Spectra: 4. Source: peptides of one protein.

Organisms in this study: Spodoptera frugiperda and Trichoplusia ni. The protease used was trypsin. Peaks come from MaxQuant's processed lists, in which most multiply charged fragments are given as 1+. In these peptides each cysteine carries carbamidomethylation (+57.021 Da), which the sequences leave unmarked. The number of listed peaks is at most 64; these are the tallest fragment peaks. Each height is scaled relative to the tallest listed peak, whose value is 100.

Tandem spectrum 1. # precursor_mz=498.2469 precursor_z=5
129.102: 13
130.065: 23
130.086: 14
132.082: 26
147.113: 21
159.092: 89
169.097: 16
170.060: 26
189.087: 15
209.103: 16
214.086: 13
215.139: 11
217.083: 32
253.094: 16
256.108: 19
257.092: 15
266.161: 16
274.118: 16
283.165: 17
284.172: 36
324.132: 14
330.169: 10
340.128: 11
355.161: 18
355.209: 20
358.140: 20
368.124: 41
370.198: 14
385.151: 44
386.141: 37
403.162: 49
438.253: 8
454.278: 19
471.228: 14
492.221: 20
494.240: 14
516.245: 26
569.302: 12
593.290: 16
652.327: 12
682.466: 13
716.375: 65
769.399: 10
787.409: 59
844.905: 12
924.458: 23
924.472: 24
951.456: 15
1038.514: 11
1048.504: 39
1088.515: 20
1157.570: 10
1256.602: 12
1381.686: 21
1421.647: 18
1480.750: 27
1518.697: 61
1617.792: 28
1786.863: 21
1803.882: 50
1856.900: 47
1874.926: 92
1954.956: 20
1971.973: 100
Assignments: y18 at 1971.973, y17 at 1874.926, imm W at 159.092, y6 at 716.375, y7 at 787.409, y16 at 1803.882, b3 at 403.162, y17-H2O at 1856.900, b3-H2O at 385.151, y2 at 284.172, int SE at 217.083, y13 at 1480.750, b4 at 516.245, y8 at 924.472, y1 at 147.113, y16-NH3 at 1786.863, y12 at 1381.686, y18-NH3 at 1954.956, b10-H2O at 1088.515, y3 at 355.209, int PAADH at 492.221, y4 at 454.278, b2-H2O at 256.108, int PAAD at 355.161, int HA at 209.103, int PA at 169.097, y2-H2O at 266.161, b2 at 274.118, int DH at 253.094, b17-NH3++ at 951.456, int SE-CO at 189.087, int ADH at 324.132, y1-NH3 at 130.086, y1-H2O at 129.102, y5 at 569.302, int TL at 215.139, y9 at 1038.514, y7-H2O at 769.399, int SEL at 330.169
Best hit: WSELPAADHVETLNHAFDVAHK (almost certain)

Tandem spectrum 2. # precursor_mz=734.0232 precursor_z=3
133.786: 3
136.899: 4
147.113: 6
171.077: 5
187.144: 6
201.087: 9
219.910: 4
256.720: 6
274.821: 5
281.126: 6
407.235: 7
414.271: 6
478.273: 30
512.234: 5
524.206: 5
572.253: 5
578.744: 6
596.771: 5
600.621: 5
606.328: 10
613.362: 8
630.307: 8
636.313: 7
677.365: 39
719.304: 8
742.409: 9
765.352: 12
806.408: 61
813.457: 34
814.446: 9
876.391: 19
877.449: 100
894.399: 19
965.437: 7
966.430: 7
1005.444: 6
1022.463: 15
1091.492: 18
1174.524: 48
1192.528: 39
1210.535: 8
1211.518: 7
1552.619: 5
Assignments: y8 at 877.449, y7 at 806.408, y6 at 677.365, b12-H2O at 1192.528, y4 at 478.273, b8-H2O at 876.391, b8 at 894.399, b11-H2O at 1091.492, b10 at 1022.463, b7 at 765.352, y5 at 606.328, b2 at 201.087, y7-CH4SO at 742.409, b12 at 1210.535, b6 at 636.313, b9 at 965.437, y3 at 407.235, y4-CH4SO at 414.271, b10-NH3 at 1005.444, y1 at 147.113, b12-H2O++ at 596.771
Best hit: EAAVHQEEAGSTLAEAQAM(+15.99)LK (almost certain)

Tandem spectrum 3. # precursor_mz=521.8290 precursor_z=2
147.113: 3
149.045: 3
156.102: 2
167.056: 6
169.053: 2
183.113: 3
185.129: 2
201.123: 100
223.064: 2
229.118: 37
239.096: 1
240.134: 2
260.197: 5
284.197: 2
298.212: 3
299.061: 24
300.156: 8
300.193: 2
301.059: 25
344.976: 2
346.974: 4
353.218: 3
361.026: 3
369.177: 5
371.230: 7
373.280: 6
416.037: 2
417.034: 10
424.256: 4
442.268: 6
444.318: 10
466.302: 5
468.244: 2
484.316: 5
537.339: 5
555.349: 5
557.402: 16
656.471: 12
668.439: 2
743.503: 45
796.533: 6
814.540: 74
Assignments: a2 at 201.123, y8 at 814.540, y7 at 743.503, b2 at 229.118, y5 at 557.402, y6 at 656.471, y4 at 444.318, b3 at 300.156, int LASV at 371.230, y8-H2O at 796.533, y3 at 373.280, y2 at 260.197, b4-H2O at 369.177, y1 at 147.113, int LAL at 298.212, int LA at 185.129, b5-H2O at 468.244, int VLA at 284.197, int SVL at 300.193
Best hit: DLASVLALLK (almost certain)

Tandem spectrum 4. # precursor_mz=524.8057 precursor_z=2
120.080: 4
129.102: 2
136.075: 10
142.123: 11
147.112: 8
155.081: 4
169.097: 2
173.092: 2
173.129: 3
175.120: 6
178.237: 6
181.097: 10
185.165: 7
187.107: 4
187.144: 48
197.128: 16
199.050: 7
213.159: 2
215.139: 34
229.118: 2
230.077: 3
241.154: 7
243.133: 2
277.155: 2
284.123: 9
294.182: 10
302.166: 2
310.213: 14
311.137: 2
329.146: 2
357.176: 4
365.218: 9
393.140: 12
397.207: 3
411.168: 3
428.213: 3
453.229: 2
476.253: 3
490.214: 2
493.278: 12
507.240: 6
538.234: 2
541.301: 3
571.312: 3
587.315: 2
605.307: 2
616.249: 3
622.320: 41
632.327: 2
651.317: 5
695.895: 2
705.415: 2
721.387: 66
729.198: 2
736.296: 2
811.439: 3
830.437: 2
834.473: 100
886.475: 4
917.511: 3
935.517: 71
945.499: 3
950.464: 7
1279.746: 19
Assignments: y7 at 834.473, y8 at 935.517, y6 at 721.387, a2 at 187.144, y5 at 622.320, b2 at 215.139, b2-H2O at 197.128, b3-H2O at 310.213, y4 at 493.278, y2 at 294.182, y3 at 365.218, y1 at 147.112, int LV-CO at 185.165, int VEQ at 357.176, imm F at 120.080, y4-NH3 at 476.253, int VEQA at 428.213, y8-H2O at 917.511, int EQA-H2O at 311.137, int EQA at 329.146, y1-H2O at 129.102, y2-NH3 at 277.155, int LV at 213.159, int VE at 229.118
Best hit: ITLVEQAFK (almost certain)

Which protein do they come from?
Spectrin beta chain, non-erythrocytic 1 isoform X1 (LOC113507246, A0A7E5WZP3, Trichoplusia ni).